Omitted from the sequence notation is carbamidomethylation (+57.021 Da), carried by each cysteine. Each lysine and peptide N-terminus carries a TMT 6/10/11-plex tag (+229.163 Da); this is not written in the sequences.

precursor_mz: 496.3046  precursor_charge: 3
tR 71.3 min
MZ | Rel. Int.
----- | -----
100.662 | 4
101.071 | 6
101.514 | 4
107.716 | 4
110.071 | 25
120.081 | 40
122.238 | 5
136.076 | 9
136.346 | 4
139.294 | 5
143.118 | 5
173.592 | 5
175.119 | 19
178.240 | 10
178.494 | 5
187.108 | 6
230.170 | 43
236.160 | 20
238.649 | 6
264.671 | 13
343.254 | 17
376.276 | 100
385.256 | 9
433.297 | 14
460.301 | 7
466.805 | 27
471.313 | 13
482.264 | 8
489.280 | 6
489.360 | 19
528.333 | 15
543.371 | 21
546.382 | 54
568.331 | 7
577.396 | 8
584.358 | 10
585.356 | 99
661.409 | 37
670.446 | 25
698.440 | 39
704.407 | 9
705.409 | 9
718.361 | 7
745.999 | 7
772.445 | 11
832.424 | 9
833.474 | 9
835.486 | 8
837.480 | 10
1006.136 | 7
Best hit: IQGGLQDGLK - 0.99
Molecular formula: C60[13C]8H117N15[15N]2O19; Monoisotopic mass: 1485.8921 Da; Precursor mass error: -0.1 ppm; Matched intensity: 56%; Bond coverage: 9 of 9; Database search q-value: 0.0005; Order not shown by the fragments: none
Peak labels: immonium Q 101.07, intact tag 230.17, b1 343.25, y1 376.28, b2 471.31, y2 489.36, b3 528.33, y3 546.38, b4-NH3 568.33, b4 585.36, y4 661.41, a5 670.45, b5 698.44, y5-NH3 772.45

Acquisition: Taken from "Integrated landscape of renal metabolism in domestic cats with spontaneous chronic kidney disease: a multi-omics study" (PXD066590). The biological material was derived from Felis catus. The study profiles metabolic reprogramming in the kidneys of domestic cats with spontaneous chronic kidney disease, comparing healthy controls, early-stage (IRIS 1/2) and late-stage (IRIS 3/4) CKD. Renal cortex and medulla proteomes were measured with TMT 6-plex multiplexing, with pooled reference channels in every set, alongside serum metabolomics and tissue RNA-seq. Recorded for this sample: material: kidney medulla. Cleavage enzyme: trypsin. The mass spectrometer was Orbitrap Fusion Lumos.